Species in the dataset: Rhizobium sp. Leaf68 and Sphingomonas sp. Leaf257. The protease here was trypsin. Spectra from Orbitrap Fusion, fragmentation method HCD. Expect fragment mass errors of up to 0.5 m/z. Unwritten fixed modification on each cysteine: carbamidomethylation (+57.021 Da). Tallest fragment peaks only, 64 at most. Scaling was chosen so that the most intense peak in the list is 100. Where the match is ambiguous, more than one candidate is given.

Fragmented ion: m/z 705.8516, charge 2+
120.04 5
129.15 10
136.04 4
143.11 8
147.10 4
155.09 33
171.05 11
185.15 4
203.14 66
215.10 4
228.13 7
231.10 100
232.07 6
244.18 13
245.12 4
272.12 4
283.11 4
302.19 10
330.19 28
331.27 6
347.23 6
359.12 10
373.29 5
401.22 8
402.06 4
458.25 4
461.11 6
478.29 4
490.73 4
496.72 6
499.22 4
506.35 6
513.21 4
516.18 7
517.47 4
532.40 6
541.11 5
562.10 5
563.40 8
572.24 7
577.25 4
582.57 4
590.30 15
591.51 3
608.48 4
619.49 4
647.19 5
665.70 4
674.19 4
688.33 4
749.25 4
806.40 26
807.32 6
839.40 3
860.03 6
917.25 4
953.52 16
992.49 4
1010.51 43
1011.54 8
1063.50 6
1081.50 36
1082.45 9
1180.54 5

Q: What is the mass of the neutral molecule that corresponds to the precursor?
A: It comes to 1409.689 Da, via (m/z − 1.00728) × 2.

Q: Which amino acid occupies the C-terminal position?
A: The residue is lysine (K).

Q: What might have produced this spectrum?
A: VMVAGFTDTSGTPK (prob. 99%)

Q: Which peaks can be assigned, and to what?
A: y1 147.10, y2 244.18, y6 590.30, y8 806.40, y9 953.52, y10 1010.51, y11 1081.50, y12 1180.54, b2 231.10, b3 330.19, b4 401.22, b5 458.25, y1-H2O 129.15, y6-H2O 572.24, y11-H2O 1063.50, a2 203.14, a3 302.19, a4 373.29, a6 577.25, imm(F) 120.04, y8 isotope 807.32, y10 isotope 1011.54, y11 isotope 1082.45

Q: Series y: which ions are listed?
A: y1, y2, y6, y8, y9, y10, y11 and y12.